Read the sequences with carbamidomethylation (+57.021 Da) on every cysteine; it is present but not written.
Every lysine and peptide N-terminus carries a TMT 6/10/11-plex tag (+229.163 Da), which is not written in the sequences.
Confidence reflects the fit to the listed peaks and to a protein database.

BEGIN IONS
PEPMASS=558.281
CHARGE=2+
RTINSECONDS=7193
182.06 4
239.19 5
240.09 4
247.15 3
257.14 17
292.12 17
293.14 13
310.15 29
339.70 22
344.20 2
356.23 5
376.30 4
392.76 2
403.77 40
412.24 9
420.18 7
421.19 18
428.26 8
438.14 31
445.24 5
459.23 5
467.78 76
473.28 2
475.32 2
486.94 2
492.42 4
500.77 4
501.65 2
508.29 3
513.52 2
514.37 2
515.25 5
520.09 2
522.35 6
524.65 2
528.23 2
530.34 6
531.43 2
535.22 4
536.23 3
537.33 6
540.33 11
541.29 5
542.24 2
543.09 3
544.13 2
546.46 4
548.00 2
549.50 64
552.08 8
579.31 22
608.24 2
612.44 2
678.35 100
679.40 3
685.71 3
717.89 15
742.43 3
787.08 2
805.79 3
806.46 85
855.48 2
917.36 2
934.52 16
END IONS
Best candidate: DYAVQQY [0.99]
PTMs: only the fixed ones | Elemental formula: C48[13C]4H75N10[15N]O16 | Monoisotopic mass: 1114.5498 Da | Cleavages seen: 5 of 6 | Precursor neutral mass: 1114.547 Da | Termini: one end was not made by the enzyme | Order taken from the database: D1-Y2
Annotation: 182.06 -> y1 | 292.12 -> y2-H2O | 310.15 -> y2 | 420.18 -> y3-H2O | 421.19 -> y3-NH3 | 438.14 -> y3 | 508.29 -> b2 | 537.33 -> y4 | 549.50 -> precursor-H2O²⁺ | 579.31 -> b3 | 608.24 -> y5 | 678.35 -> b4 | 679.40 -> b4 iso1 | 806.46 -> b5 | 934.52 -> b6

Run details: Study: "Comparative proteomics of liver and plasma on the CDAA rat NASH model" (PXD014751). The sample was obtained from Rattus norvegicus. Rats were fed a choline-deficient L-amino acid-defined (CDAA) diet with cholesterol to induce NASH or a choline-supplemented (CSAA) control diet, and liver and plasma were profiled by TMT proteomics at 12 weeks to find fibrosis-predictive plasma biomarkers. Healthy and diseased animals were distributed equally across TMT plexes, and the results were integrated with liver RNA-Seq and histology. The sample: strain: Han Wistar (RjHan:WI); time: 12 weeks on diet; diet: CDAA and CSAA animals mixed in one TMT plex. Peptides were produced with trypsin as the protease. Run on Orbitrap Fusion Lumos, fragmented with CID. Fragment m/z values are accurate only to about 0.5.